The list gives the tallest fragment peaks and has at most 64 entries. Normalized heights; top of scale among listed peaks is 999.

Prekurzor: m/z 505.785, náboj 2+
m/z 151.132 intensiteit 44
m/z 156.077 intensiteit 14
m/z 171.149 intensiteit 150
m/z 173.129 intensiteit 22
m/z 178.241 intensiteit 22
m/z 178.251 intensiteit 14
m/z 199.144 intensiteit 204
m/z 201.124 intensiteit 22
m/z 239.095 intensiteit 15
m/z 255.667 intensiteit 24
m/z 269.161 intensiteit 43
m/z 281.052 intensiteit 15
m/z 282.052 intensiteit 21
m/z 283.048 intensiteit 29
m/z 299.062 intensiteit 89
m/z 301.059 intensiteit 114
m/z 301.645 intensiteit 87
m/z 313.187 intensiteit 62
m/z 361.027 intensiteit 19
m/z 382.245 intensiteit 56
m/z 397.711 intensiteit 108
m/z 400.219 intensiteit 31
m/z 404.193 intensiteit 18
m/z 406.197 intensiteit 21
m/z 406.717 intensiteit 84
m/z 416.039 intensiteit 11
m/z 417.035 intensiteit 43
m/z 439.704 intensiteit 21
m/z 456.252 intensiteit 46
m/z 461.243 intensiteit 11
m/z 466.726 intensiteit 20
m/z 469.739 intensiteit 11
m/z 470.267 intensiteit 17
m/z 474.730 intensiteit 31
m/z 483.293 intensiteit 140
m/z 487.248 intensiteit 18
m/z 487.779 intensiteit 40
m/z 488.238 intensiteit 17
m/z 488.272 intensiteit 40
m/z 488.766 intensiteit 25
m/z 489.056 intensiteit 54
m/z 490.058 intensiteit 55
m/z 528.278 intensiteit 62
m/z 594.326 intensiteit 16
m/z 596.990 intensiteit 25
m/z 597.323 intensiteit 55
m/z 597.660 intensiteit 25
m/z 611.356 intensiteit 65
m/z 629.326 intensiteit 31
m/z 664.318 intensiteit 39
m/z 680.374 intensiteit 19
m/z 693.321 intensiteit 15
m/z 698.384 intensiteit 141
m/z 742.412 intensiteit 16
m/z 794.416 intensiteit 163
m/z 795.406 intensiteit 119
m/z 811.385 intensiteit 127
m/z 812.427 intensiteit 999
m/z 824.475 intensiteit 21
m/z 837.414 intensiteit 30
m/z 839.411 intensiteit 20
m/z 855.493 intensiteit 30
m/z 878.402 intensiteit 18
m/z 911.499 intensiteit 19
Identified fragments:
156.077,y1
171.149,a2
199.144,b2
269.161,y2
313.187,b3
382.245,y3
397.711,y7-H2O²⁺
400.219,b4
406.717,y7²⁺
456.252,y8²⁺
483.293,y4
528.278,b5
594.326,y5-NH3
611.356,y5
629.326,b6
680.374,y6-H2O
698.384,y6
742.412,b7
794.416,y7-H2O
795.406,y7-NH3
812.427,y7
855.493,b8
911.499,y8
First choice: VVNSQTLLH
Est. probability: 0.99
Other candidates: none found
Modified residues: none
Elemental formula: C44H75N13O14
Calculated mass: 1009.5556 Da
Bonds covered: 8 of 8
Source protein: AT-rich interactive domain-containing protein 2 (ARID2, Q68CP9)
Protein's organism: Homo sapiens
Observed mass: 1009.555 Da

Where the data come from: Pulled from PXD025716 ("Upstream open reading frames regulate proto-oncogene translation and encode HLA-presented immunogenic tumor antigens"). The sample comes from Homo sapiens. Experimental condition: material: CD34-enriched hematopoietic progenitor cells from mobilized blood; clinical group: benign (no hematological malignancy); extract: HLA class I peptides (W6/32 immunoaffinity); method: nano-LC-MS/MS, Orbitrap Fusion Lumos, CID, positive. The peptides were analyzed without enzymatic digestion. Precursors were fragmented using CID.